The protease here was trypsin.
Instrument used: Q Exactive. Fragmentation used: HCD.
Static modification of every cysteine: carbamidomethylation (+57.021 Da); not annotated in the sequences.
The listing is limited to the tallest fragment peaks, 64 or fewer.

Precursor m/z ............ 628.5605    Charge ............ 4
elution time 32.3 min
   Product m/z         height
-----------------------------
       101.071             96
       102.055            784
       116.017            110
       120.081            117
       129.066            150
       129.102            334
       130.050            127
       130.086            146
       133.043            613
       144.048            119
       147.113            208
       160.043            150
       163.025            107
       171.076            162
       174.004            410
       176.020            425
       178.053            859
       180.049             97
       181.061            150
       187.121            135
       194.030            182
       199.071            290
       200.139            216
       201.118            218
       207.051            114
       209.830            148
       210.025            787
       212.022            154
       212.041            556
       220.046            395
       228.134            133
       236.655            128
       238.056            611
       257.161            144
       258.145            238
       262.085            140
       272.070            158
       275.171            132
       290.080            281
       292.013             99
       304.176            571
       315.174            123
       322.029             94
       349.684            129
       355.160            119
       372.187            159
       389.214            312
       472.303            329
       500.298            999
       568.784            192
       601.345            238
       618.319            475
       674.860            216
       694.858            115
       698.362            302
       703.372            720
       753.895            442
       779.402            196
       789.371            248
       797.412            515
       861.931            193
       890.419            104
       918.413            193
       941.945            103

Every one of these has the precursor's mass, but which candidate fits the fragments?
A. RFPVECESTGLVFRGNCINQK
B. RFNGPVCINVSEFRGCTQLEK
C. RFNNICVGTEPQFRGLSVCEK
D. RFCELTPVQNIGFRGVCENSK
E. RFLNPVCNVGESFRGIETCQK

The answer is A, RFPVECESTGLVFRGNCINQK. b and y ions with a match: 17 for A, 2 for B, 2 for C, 2 for D and 3 for E.

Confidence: 0.99
Peak annotations: 500.298 b4 | 102.055 imm E | 703.372 y12++ | 133.043 imm C(cam) | 304.176 b2 | 797.412 y14++ | 618.319 y10++ | 753.895 y13++ | 129.102 y1-H2O | 472.303 a4 | 389.214 y3 | 789.371 b6 | 258.145 y2-NH3 | 201.118 b3++ | 674.860 y11++ | 147.113 y1 | 861.931 y15++ | 918.413 b7 | 568.784 y9++ | 372.187 y3-NH3 | 130.086 y1-NH3 | 257.161 y2-H2O | 275.171 y2 | 315.174 b5++ | 120.081 imm F | 694.858 y12-NH3++ | 890.419 a7 | 941.945 y16++ | 101.071 imm Q